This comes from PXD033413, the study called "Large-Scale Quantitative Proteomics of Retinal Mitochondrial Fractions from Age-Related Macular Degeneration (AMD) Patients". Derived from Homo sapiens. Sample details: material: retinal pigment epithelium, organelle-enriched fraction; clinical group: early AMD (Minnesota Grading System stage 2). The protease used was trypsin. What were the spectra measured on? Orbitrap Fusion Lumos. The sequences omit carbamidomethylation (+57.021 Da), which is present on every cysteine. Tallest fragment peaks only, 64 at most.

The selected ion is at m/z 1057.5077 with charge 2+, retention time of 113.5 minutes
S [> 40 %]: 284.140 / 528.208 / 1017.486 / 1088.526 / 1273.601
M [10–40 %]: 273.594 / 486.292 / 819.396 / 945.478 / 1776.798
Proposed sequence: LSPWEDLGQAPTMDSPLEK
Confidence: 0.90
Other candidates: none close
Calculated monoisotopic mass: 2113.0038 Da
Intensity explained: 82%
Cleavages seen: 5 of 18
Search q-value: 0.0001
Protein match: Phospholipid phosphatase-related protein type 2 (PLPPR2, Q96GM1)
Residues: 298-316
Taxon: Homo sapiens
Measured neutral mass: 2113.001 Da
Order not shown by the fragments: L1-L7, G8-Q9, P11-T12, M13-S15, P16-K19
Peak labels: int PW 284.140, y4 486.292, int PWED 528.208, y7 819.396, y9 1017.486, y10 1088.526, y12 1273.601